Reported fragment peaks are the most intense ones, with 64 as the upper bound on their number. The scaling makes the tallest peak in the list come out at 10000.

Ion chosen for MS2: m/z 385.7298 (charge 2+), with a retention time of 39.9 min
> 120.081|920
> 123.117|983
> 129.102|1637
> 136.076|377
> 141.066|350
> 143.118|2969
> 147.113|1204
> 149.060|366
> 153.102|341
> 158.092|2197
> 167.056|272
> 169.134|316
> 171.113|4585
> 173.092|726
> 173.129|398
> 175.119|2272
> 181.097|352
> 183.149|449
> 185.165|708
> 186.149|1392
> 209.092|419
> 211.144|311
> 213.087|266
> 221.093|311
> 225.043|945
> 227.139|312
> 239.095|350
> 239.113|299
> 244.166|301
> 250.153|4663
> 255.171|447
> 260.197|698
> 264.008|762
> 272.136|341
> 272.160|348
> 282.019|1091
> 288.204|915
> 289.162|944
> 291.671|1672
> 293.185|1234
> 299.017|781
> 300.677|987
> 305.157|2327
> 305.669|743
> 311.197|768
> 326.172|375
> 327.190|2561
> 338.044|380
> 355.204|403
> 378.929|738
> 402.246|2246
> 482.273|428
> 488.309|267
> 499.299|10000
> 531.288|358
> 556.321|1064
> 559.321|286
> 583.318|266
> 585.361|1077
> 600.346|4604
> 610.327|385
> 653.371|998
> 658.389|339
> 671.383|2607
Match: VATPLNR
Certainty: almost certain, 99%
Calculated mass: 769.4446 Da
Precursor error: +0.5 ppm
Matched intensity: 63%
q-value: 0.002
Source protein: Prenylcysteine oxidase 1 (PCYOX1, Q9UHG3)
Precursor neutral mass: 769.445 Da
Specificity: one end was not made by the enzyme
Order not fixed by the main ion series: none
Fragment matches: 175.119 (y1), 289.162 (y2), 402.246 (y3), 499.299 (y4), 250.153 (y4++), 600.346 (y5), 300.677 (y5++), 671.383 (y6), 171.113 (b2), 272.160 (b3), 158.092 (y1-NH3), 272.136 (y2-NH3), 482.273 (y4-NH3), 583.318 (y5-NH3), 291.671 (y5-H2O++), 653.371 (y6-H2O), 327.190 (y6-H2O++), 153.102 (b2-H2O), 143.118 (a2), 244.166 (a3), 173.092 (int(AT)), 183.149 (int(PL-CO)), 211.144 (int(PL))

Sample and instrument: The sample comes from Homo sapiens. Sample conditions: strain: LX-2; material: hepatic stellate cell lysate (in vitro labeling); comparison: 20 µM DP-PT probe versus 20 µM DP-PT probe plus 100 µM DP. Proteins were digested with trypsin. Mass spectrometer: Q Exactive. Fragmentation method: HCD.